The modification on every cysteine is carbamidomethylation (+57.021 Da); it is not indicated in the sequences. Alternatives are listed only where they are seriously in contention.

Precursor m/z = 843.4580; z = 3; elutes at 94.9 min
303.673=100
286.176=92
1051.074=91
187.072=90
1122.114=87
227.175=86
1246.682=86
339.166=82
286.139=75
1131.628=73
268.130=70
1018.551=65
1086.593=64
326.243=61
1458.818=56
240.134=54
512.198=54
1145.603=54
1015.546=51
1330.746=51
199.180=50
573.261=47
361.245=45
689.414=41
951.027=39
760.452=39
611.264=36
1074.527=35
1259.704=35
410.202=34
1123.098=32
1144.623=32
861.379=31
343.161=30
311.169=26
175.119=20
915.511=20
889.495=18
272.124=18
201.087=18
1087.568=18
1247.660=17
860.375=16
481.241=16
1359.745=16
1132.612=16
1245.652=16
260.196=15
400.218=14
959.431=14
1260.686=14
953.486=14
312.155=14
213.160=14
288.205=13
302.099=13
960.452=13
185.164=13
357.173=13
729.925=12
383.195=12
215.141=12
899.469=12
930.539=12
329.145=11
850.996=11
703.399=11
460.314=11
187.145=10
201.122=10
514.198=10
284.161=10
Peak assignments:
260.196 y2 +LK
361.245 y3 +T
460.314 y4 +V
689.414 y7 +GAT
760.452 y8 +A
889.495 y9 +E
1018.551 y10 +E
1131.628 y11 +L
1259.704 y12 +K
1330.746 y13 +A
729.925 y14++ +K
850.996 y16++ +EL
915.511 y17++ +E
951.027 y18++ +A
1015.546 y19++ +E
1051.074 y20++ +A
1086.593 y21++ +A
1122.114 y22++ +A
187.072 b2 +EG
286.139 b3 +V
357.173 b4 +A
268.130 b3-H2O
339.166 b4-H2O
410.202 b5-H2O
481.241 b6-H2O
201.087 int AE
201.122 int TV
272.124 int AAE
329.145 int EAGA
343.161 int AAAE
Proposed sequence: EGVAAAEAEELKAKLEEAGATVTLK
Probability: 90%
Modifications: none | Monoisotopic mass: 2527.3381 Da | Intensity explained: 49% | Bonds covered: 19 of 24 | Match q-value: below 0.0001

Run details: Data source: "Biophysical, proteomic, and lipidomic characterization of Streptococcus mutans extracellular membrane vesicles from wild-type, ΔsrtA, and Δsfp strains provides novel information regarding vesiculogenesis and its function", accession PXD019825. The sample originates from Streptococcus mutans serotype C. Conditions of this sample: material: cytoplasmic membrane; medium: Terleckyj defined medium; genotype: wild type. Digestion of the proteins employed trypsin. Spectra from Q Exactive HF.